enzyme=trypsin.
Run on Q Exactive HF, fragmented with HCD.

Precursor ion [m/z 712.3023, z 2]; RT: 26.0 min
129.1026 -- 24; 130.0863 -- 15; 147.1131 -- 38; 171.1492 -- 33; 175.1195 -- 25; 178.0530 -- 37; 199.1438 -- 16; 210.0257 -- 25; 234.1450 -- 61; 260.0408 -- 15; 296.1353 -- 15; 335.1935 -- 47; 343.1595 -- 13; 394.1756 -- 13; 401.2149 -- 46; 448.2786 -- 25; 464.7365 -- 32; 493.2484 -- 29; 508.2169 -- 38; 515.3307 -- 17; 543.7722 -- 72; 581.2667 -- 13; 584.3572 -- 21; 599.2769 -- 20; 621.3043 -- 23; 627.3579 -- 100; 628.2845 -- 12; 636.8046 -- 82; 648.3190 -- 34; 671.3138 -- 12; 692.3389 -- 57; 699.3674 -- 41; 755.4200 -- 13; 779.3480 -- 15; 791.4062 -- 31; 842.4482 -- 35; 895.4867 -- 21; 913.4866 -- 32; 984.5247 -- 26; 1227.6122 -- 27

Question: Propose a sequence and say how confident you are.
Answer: C(+47.98)GETGHVAINC(+57.02)SK
Confidence: 90%

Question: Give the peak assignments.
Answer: 129.10 y1-H2O | 130.09 y1-NH3 | 147.11 y1 | 234.15 y2 | 296.14 internal TGH | 394.18 y3 | 464.74 y8²⁺ | 493.25 y9²⁺ | 508.22 y4 | 543.77 y10²⁺ | 621.30 y5 | 628.28 y12-NH3²⁺ | 636.80 y12²⁺ | 692.34 y6 | 791.41 y7

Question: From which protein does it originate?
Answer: CCHC-type zinc finger nucleic acid binding protein (CNBP, P62633), residues 140 to 152.

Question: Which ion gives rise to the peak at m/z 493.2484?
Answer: The peak at m/z 493.2484 belongs to y9²⁺, i.e. the last 9 residues (GHVAINCSK), charge 2+.

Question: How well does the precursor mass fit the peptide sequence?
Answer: Using the theoretical m/z of 712.3007, one obtains an error of +2.3 ppm.

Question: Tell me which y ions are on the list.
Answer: y1, y2, y3, y4, y5, y6, y7, y8, y9, y10 and y12.